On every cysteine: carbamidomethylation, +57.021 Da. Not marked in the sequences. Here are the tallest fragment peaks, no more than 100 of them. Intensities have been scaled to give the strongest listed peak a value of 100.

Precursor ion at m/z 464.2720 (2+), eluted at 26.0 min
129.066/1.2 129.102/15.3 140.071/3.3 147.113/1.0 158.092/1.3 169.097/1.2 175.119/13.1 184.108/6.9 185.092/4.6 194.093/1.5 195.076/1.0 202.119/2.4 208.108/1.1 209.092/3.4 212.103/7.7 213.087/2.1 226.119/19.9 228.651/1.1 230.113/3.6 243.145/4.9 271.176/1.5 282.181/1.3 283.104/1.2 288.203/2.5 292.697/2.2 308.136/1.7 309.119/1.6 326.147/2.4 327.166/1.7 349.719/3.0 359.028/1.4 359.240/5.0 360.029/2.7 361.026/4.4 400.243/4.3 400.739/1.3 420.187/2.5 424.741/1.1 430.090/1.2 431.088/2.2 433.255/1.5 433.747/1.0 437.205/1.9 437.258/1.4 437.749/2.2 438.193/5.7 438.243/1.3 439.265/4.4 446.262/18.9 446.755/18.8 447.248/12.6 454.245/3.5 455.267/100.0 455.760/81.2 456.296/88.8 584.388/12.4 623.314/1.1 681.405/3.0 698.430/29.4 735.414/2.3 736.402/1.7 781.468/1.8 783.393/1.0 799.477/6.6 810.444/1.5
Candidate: QTNKPALR
ID confidence: 99%
Modified residues: none | Elemental formula: C39H70N14O12 | Precursor error: -0.3 ppm | Intensity explained: 73% | Protein's organism: Homo sapiens | Observed mass: 926.529 Da
Peak assignments: 455.267 is parent-H2O^2 | 456.296 is y4 | 455.760 is parent-NH3^2 | 698.430 is y6 | 175.119 is y1 | 584.388 is y5 | 212.103 is b2-H2O | 799.477 is y7 | 359.240 is y3 | 243.145 is int(NK) | 439.265 is y4-NH3 | 400.243 is y7^2 | 230.113 is b2 | 454.245 is b4-H2O | 349.719 is y6^2 | 681.405 is y6-NH3 | 288.203 is y2 | 326.147 is b3-H2O | 202.119 is a2 | 735.414 is b7-H2O | 292.697 is y5^2 | 213.087 is b2-NH3 | 781.468 is y7-H2O | 736.402 is b7-NH3 | 271.176 is y2-NH3 | 158.092 is y1-NH3 | 282.181 is int(PAL) | 169.097 is int(PA) | 623.314 is b6-NH3 | 228.651 is y4^2

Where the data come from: The sample is from Homo sapiens. Fragmentation | HCD.